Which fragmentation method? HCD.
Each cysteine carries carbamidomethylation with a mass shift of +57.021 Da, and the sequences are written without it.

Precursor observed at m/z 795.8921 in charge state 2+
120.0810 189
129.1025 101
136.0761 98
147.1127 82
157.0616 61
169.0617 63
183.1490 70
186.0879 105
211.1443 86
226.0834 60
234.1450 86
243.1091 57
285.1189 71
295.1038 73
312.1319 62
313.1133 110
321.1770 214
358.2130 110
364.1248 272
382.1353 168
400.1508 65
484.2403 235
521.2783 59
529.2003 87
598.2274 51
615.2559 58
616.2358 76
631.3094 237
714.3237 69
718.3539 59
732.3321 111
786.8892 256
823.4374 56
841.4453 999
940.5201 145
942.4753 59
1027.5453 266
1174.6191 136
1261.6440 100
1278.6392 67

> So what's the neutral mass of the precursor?
Applying (m/z − 1.00728) × 2 yields 1589.770 Da.

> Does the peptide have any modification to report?
No, nothing to report.

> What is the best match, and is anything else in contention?
QGGSSFSVPIFYSSK
Probability correct: 99%

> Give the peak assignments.
ion	m/z
immonium F	120.08
y1-18	129.10
immonium Y	136.08
y1	147.11
b2-17	169.06
internal-PI-28	183.15
b2	186.09
internal-PI	211.14
b3-17	226.08
y2	234.15
b3	243.11
b4-18	312.13
b4-17	313.11
y3	321.18
internal-PIF	358.21
b5-17	400.15
y4	484.24
internal-PIFY	521.28
y5	631.31
b8-18	732.33
precursor-18^2	786.89
y7-18	823.44
y7	841.45
y8	940.52
b10-18	942.48
y9	1027.55
y10	1174.62
y11	1261.64

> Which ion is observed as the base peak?
The peak at m/z 841.4453 is assigned to y7, which represents the last 7 residues (PIFYSSK), charge 1+.